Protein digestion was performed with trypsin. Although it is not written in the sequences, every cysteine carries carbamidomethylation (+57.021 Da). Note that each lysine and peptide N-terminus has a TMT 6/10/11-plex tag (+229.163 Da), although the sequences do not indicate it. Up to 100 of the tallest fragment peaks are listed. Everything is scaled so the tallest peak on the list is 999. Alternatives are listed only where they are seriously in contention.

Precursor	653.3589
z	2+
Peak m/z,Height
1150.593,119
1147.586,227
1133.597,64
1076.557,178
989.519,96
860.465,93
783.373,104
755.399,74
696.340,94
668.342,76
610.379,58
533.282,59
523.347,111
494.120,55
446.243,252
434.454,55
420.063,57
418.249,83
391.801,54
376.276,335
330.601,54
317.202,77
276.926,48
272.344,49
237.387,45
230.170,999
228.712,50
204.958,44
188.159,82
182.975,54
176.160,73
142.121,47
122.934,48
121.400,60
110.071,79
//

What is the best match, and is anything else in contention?
1. SESYSFK, firm

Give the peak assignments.
mz,ion
230.170,tag ion
376.276,y1
446.243,b2
523.347,y2
783.373,b5
989.519,y6
696.340,b4
860.465,y5
418.249,a2
317.202,b1
668.342,a4
533.282,b3
610.379,y3

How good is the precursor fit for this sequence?
+1.1 ppm, based on a calculated m/z of 653.3582.

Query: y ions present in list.
y1, y2, y3, y5 and y6.